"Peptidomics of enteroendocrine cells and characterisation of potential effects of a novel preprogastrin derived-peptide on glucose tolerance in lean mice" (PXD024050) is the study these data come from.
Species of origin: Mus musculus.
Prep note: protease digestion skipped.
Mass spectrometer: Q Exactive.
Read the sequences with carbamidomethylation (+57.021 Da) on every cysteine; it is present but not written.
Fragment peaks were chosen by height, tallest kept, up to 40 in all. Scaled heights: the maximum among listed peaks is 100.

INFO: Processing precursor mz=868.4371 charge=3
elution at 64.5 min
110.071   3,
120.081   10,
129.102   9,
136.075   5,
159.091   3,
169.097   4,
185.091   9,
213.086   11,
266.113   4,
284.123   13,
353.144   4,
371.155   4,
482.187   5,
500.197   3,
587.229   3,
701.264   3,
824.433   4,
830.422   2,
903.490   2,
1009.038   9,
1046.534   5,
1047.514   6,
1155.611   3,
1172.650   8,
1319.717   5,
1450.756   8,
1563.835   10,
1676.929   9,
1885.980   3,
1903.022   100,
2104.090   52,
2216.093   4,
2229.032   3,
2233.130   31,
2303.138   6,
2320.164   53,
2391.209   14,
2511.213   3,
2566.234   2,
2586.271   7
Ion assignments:
mz,ion
1172.650,y10
1319.717,y11
1450.756,y12
1563.835,y13
1676.929,y14
903.490,y15++
1903.022,y16
1009.038,y17++
2104.090,y18
2233.130,y19
2320.164,y20
2391.209,y21
213.086,b2
284.123,b3
371.155,b4
500.197,b5
587.229,b6
701.264,b7
1885.980,y16-NH3
2216.093,y19-NH3
2303.138,y20-NH3
266.113,b3-H2O
353.144,b4-H2O
482.187,b5-H2O
185.091,a2
169.097,internal PA
120.081,imm. F
136.075,imm. Y
Rank 1: DPASESNPELLMFPSVYPGLRRQ
Reliability: 99%
Other candidates: none in contention
PTMs: none; Elemental formula: C115H179N31O36S; Precursor error: +1.7 ppm; Share of listed intensity explained: 88%; Bond coverage: 12 of 22; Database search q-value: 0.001; Species: Mus musculus